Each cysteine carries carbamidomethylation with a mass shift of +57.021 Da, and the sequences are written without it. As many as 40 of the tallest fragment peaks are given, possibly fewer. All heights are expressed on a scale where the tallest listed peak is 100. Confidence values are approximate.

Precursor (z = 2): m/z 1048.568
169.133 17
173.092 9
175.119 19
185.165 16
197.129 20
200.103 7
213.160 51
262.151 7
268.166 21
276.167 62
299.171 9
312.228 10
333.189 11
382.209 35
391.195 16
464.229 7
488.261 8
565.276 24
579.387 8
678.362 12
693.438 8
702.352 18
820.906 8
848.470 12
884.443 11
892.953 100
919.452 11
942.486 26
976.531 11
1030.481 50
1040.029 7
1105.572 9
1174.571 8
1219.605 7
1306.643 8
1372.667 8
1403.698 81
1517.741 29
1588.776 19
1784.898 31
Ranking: {"IVVPVANPSNEQGLITMASR": "99%"}
Molecular formula: C90H154N26O29S
Backbone bonds with an ion: 16 of 19
Stretches of unproven order: I1-V2, P4-V5, G13-L14
Fragment annotation: VP-CO internal 169.13; y1 175.12; a2 185.17; VP internal 197.13; b2 213.16; y2 262.15; PVA internal 268.17; QGL internal 299.17; b3 312.23; y3 333.19; PVAN internal 382.21; y4 464.23; y5 565.28; b6 579.39; y6 678.36; y13++ 702.35; y8 848.47; y17-NH3++ 884.44; y17++ 892.95; y18++ 942.49; y9 976.53; y10 1105.57; y11 1219.61; y12 1306.64; y13 1403.70; y14 1517.74; y15 1588.78; y17 1784.90

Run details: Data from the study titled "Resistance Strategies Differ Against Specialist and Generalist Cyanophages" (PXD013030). Sample conditions: organism: Synechococcus; treatment: cyanophage infection. Protein cleavage by trypsin. Spectra were acquired by HCD fragmentation; the instrument was Q Exactive.